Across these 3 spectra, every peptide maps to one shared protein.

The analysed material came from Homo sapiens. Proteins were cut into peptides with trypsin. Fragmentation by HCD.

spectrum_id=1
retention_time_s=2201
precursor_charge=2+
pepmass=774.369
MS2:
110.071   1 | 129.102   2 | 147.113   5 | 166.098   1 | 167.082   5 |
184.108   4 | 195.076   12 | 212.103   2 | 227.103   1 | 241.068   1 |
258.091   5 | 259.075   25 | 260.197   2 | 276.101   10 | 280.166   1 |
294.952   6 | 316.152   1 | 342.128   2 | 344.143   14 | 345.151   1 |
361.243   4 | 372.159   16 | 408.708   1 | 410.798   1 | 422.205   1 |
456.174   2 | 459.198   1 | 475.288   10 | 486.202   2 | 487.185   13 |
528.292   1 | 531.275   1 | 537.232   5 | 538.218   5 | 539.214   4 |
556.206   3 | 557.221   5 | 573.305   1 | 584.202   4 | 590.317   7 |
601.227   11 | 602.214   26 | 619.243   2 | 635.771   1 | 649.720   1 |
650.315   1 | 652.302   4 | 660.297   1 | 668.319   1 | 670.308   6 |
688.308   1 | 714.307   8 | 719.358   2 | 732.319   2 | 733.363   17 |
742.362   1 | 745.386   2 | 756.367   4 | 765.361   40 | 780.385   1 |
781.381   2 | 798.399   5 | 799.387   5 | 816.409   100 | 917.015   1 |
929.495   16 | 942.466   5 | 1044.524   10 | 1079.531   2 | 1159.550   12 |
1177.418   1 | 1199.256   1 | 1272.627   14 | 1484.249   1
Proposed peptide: QM[+15.9949]LDDIPEDNTLK
Reliability: 99%
Peaks accounted for:
m/z 129.102: y1-H2O
m/z 147.113: y1
m/z 212.103: b2-CH4SO
m/z 227.103: int. PE
m/z 258.091: b2-H2O
m/z 259.075: b2-NH3
m/z 260.197: y2
m/z 276.101: b2
m/z 342.128: int. PED
m/z 344.143: int. LDD
m/z 361.243: y3
m/z 372.159: b3-NH3
m/z 408.708: y7 2+
m/z 456.174: int. PEDN
m/z 475.288: y4
m/z 486.202: b4-H2O
m/z 487.185: b4-NH3
m/z 557.221: int. PEDNT
m/z 590.317: y5
m/z 601.227: b5-H2O
m/z 602.214: b5-NH3
m/z 619.243: b5
m/z 670.308: int. PEDNTL
m/z 714.307: b6-H2O
m/z 719.358: y6
m/z 732.319: b6
m/z 765.361: precursor-H2O 2+
m/z 798.399: y7-H2O
m/z 799.387: y7-NH3
m/z 816.409: y7
m/z 929.495: y8
m/z 1044.524: y9
m/z 1159.550: y10
m/z 1272.627: y11

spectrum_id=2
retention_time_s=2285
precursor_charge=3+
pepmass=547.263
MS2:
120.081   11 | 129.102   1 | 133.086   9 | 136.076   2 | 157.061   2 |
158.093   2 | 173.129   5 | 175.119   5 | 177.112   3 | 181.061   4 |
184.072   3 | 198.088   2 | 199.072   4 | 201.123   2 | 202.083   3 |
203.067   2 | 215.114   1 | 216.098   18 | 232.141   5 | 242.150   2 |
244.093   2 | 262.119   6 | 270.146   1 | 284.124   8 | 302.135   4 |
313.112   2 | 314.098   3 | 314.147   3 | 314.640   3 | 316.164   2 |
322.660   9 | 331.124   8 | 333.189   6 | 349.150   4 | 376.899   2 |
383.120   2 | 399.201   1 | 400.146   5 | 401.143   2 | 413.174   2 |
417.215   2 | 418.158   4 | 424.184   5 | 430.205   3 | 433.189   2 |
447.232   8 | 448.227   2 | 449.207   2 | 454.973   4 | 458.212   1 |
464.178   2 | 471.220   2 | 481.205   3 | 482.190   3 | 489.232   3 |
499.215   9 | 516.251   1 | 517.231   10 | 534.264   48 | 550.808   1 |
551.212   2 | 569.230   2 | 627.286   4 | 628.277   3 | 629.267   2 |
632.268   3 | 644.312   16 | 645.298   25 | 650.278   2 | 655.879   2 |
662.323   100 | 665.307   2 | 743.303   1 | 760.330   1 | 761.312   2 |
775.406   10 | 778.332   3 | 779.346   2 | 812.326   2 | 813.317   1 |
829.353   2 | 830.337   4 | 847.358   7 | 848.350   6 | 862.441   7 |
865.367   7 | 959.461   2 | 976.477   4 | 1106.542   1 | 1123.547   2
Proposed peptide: SQDSVFNSIQSNTGR
Reliability: 99%
Peaks accounted for:
m/z 120.081: immonium F
m/z 158.093: y1-NH3
m/z 173.129: int. SI-CO
m/z 175.119: y1
m/z 184.072: int. NS-H2O
m/z 198.088: b2-H2O
m/z 199.072: b2-NH3
m/z 201.123: int. SI
m/z 202.083: int. NS
m/z 203.067: int. DS
m/z 215.114: y2-NH3
m/z 216.098: b2
m/z 232.141: y2
m/z 242.150: int. IQ
m/z 244.093: int. QD
m/z 262.119: int. FN
m/z 284.124: int. DSV-H2O
m/z 302.135: int. DSV
m/z 313.112: b3-H2O
m/z 314.098: b3-NH3
m/z 316.164: y3-NH3
m/z 322.660: y6-H2O 2+
m/z 331.124: b3
m/z 333.189: y3
m/z 349.150: int. FNS
m/z 400.146: b4-H2O
m/z 418.158: b4
m/z 430.205: y4-NH3
m/z 447.232: y4
m/z 449.207: int. DSVF
m/z 489.232: a5
m/z 499.215: b5-H2O
m/z 516.251: y5-H2O
m/z 517.231: b5
m/z 534.264: y5
m/z 644.312: y6-H2O
m/z 645.298: y6-NH3
m/z 662.323: y6
m/z 760.330: b7-H2O
m/z 761.312: b7-NH3
m/z 775.406: y7
m/z 778.332: b7
m/z 847.358: b8-H2O
m/z 848.350: b8-NH3
m/z 862.441: y8
m/z 865.367: b8
m/z 959.461: y9-NH3
m/z 976.477: y9
m/z 1123.547: y10

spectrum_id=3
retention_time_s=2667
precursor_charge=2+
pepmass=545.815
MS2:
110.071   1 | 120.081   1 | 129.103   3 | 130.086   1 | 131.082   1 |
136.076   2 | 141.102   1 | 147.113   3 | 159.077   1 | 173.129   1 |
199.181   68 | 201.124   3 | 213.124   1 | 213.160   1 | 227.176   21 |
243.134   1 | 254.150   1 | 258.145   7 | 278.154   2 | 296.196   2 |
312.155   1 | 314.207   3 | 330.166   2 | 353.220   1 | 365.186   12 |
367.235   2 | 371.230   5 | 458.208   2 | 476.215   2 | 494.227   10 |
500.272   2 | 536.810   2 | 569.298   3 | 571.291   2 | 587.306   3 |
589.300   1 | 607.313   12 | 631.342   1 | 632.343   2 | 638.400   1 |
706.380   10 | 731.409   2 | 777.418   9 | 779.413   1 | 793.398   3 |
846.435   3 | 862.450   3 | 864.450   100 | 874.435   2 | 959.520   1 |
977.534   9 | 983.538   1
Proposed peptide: IISAVIESMK
Reliability: 99%
Peaks accounted for:
m/z 129.103: y1-H2O
m/z 130.086: y1-NH3
m/z 131.082: int. SA-CO
m/z 147.113: y1
m/z 159.077: int. SA
m/z 173.129: int. IS-CO
m/z 199.181: a2
m/z 201.124: int. IS
m/z 213.160: int. VI
m/z 227.176: b2
m/z 243.134: int. IE
m/z 258.145: int. SAV
m/z 278.154: y2
m/z 296.196: b3-H2O
m/z 312.155: int. IES-H2O
m/z 314.207: b3
m/z 330.166: int. IES
m/z 365.186: y3
m/z 367.235: b4-H2O
m/z 371.230: int. ISAV
m/z 476.215: y4-H2O
m/z 494.227: y4
m/z 536.810: precursor-H2O 2+
m/z 589.300: y5-H2O
m/z 607.313: y5
m/z 706.380: y6
m/z 777.418: y7
m/z 846.435: y8-H2O
m/z 864.450: y8
m/z 959.520: y9-H2O
m/z 977.534: y9

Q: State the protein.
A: Spermatogenesis-associated protein 22 (SPATA22, Q8NHS9).

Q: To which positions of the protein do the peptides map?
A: SQDSVFNSIQSNTGR (90-104), QMLDDIPEDNTLK (212-224), IISAVIESMK (242-251).

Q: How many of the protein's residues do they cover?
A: 38/363 residues (10%).